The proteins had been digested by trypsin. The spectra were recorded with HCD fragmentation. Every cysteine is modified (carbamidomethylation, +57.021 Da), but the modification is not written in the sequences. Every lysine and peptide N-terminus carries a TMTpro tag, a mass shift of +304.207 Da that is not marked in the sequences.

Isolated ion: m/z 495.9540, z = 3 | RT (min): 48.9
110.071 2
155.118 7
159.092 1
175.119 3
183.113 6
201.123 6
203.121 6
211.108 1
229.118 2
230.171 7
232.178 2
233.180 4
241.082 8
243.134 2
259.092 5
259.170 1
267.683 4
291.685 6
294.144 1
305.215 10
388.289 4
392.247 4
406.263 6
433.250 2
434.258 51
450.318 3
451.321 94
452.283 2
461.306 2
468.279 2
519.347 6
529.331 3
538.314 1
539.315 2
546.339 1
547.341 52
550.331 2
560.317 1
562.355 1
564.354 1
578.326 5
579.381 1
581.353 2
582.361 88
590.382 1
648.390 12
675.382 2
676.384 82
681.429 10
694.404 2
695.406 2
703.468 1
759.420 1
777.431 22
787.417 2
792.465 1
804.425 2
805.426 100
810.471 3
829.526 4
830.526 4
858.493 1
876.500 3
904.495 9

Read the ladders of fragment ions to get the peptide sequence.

Precursor (3+) at m/z 495.9540: neutral mass 1484.840 Da.

y series, read from the C-terminus, starting from water plus a proton (19.018):
y1 451.321: +432.303 = K(+304.21)
y2 582.361: +131.040 = M
y3 681.429: +99.068 = V
y4 810.471: +129.042 = E
MH+ minus the last y ion: 675.38 = a gap, left open

In the b series, reading runs from the N-terminus and begins at a proton (1.007):
b1 434.258: +433.251 = E with the terminal +304.21
b2 547.341: +113.083 = L/I
b3 676.384: +129.043 = E
b4 805.426: +129.042 = E
b5 904.495: +99.069 = V
MH+ - H2O - last b ion: 563.34 = possibly K(+304.21) + M (order not shown)

The peptide ELEEVMK is the match, with a theoretical mass of 1484.841 Da. Telling L from I takes more than these masses.

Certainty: 0.99
Fragment ions: y1 at 451.321, y2 at 582.361, y2(2+) at 291.685, y3 at 681.429, y4 at 810.471, b1 at 434.258, b2 at 547.341, b3 at 676.384, b4 at 805.426, b5 at 904.495, y2-H2O at 564.354, y4-H2O at 792.465, b2-H2O at 529.331, b4-H2O at 787.417, a1 at 406.263, a2 at 519.347, a3 at 648.390, a4 at 777.431, a5 at 876.500, int. EV-CO at 201.123, int. EV-H2O at 211.108, int. EV at 229.118, int. EE-H2O at 241.082, int. LE at 243.134, int. EE at 259.092, cleaved tag at 305.215